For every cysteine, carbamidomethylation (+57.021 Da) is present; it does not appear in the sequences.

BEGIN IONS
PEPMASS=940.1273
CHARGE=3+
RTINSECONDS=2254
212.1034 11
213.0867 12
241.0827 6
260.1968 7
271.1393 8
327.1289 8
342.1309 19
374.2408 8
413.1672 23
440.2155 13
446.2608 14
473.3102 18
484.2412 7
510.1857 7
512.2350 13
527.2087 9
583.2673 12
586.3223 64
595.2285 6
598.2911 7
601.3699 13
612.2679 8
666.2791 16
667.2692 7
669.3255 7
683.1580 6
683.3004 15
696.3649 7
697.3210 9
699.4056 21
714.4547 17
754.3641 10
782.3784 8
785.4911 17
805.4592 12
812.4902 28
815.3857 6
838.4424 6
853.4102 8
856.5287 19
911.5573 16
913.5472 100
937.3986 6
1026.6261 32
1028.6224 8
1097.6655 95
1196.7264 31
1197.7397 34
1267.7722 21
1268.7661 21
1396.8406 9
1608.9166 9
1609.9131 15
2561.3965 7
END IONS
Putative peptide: EKNENSIGNAEEENYWVLLPDNLK, 90%
Modified residues: none; Calculated mass: 2817.3457 Da; Matched intensity: 16%; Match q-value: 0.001
Matched peaks: 260.1968: y2, 374.2408: y3, 586.3223: y5, 699.4056: y6, 812.4902: y7, 815.3857: b7, 911.5573: y8

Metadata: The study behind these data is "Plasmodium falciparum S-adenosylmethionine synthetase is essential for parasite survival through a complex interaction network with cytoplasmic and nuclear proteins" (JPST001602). Conditions of this sample: organism: Plasmodium falciparum; strain: NF54; extract: streptavidin pull-down of biotinylated proteins; method: nanoLC-MS/MS Orbitrap Exploris 480 DDA positive mode. Enzymatic digestion was performed using trypsin. Dissociation method: HCD.